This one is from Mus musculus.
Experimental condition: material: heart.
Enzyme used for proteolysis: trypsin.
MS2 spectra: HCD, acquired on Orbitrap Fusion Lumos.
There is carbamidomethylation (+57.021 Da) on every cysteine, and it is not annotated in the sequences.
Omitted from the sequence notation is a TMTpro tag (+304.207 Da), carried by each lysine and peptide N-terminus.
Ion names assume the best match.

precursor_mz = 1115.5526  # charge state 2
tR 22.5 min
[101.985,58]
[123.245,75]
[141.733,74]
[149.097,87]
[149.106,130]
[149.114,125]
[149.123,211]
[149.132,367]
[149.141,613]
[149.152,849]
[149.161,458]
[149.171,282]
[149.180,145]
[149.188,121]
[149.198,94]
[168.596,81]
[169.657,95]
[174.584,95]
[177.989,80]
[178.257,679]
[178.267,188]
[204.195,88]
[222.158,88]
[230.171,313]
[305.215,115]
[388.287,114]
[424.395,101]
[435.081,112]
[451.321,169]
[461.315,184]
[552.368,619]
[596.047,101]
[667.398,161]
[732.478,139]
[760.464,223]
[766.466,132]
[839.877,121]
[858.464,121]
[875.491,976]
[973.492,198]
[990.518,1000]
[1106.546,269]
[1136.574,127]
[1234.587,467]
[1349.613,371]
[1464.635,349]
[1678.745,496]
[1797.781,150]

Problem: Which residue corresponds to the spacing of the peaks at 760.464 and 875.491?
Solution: Subtraction gives 115.027, which matches the residue mass of aspartate (D) (115.027).

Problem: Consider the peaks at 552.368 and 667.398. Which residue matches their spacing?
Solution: Difference 115.030, in line with aspartate (D) (residue mass 115.027).

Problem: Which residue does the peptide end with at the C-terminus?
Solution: Lysine, K.

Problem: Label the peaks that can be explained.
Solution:
451.321 → y1 +K
552.368 → y2 +T
667.398 → y3 +D
766.466 → y4 +V
461.315 → b1 +R
760.464 → b4 +VAE
875.491 → b5 +D
990.518 → b6 +D
1234.587 → b8 +ED
1349.613 → b9 +D
1464.635 → b10 +D
1678.745 → b12 +VD
839.877 → b12^2
858.464 → b5-17
973.492 → b6-17
1106.546 → precursor-18^2
305.215 → whole tag

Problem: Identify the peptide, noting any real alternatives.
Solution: RVAEDDEDDDVDTK
Match confidence: 99%

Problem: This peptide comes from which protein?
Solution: Prothymosin alpha (Ptma, P26350), residues 90 to 103 (not unique: other genes encoding it, 1).

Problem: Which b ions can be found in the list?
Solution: b1, b4, b5, b6, b8, b9, b10 and b12.

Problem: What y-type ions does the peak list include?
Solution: y1, y2, y3 and y4.

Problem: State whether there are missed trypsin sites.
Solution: 1; cleavage was missed after R1.